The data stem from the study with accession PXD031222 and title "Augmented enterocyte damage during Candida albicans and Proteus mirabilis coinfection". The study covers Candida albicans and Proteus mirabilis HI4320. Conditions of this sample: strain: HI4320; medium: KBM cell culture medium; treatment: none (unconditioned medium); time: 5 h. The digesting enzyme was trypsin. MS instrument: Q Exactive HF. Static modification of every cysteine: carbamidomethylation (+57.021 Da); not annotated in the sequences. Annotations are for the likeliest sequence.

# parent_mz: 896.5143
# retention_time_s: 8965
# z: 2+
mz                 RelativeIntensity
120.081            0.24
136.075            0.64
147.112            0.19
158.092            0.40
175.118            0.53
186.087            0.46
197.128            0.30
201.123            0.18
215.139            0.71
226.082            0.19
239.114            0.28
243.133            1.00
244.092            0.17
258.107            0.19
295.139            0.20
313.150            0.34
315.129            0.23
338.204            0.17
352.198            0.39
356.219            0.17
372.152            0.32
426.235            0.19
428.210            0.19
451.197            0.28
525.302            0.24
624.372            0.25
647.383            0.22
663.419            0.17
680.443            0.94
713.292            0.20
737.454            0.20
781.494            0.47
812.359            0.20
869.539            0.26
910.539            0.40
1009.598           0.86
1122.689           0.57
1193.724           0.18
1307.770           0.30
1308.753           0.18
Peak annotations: y1 +R = 175.12 | y6 = 680.44 | y7 +T = 781.49 | y8 +E = 910.54 | y9 +V = 1009.60 | y10 +I = 1122.69 | y11 +A = 1193.72 | y12 +N = 1307.77 | b2 +EL = 243.13 | b3 +L = 356.22 | y1-NH3 = 158.09 | y6-NH3 = 663.42 | b3-H2O = 338.20 | a2 = 215.14 | NA internal = 186.09 | PV internal = 197.13 | EN-H2O internal = 226.08 | EN internal = 244.09 | ENA internal = 315.13
Likeliest peptide: ELLENAIVETPPVLVR (prob. 99%)
Mods: none
Formula: C81H138N20O25
Explained intensity: 61%
Cleavages seen: 10 of 15
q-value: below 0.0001
Taxon: Proteus mirabilis
Order taken from the database: E1-L2, P11-V15